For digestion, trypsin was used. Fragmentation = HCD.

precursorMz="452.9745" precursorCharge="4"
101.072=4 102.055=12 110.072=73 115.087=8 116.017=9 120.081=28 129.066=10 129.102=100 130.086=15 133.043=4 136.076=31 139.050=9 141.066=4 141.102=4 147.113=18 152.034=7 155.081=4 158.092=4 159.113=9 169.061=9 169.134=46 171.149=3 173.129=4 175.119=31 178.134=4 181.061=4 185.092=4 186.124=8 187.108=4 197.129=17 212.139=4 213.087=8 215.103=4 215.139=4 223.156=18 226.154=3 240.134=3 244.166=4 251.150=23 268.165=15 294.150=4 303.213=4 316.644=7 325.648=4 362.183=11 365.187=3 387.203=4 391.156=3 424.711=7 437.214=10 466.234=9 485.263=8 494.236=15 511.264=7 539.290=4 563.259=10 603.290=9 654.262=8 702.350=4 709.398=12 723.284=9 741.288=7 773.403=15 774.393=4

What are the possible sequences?
HLEGGC[Carbamidomethyl]SVPVAVHTAM[Oxidation]K
Match confidence: 0.99
Competing matches: none

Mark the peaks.
y(1) (147.11) | y(2) (294.15) | y(3) (365.19) | y(4) (466.23) | y(5) (603.29) | y(6) (702.35) | y(7) (773.40) | y(7)^2+ (387.20) | y(9)^2+ (485.26) | b(2) (251.15) | b(4) (437.21) | b(5) (494.24) | b(6) (654.26) | b(7) (741.29) | y(1)-H2O (129.10) | y(1)-NH3 (130.09) | y(5)-CH4SO (539.29) | y(7)-CH4SO (709.40) | b(3)-H2O (362.18) | b(7)-H2O (723.28) | a(2) (223.16) | int PVA (268.17) | Imm-E (102.06) | Imm-H (110.07) | Imm-C(cam) (133.04)

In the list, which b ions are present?
b2, b4, b5, b6 and b7.

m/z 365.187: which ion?
At m/z 365.187 the ion is y(3), which denotes the last 3 residues (AMK), charge 1+.

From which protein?
Porphobilinogen deaminase (HMBS, P08397), residues 256 to 272.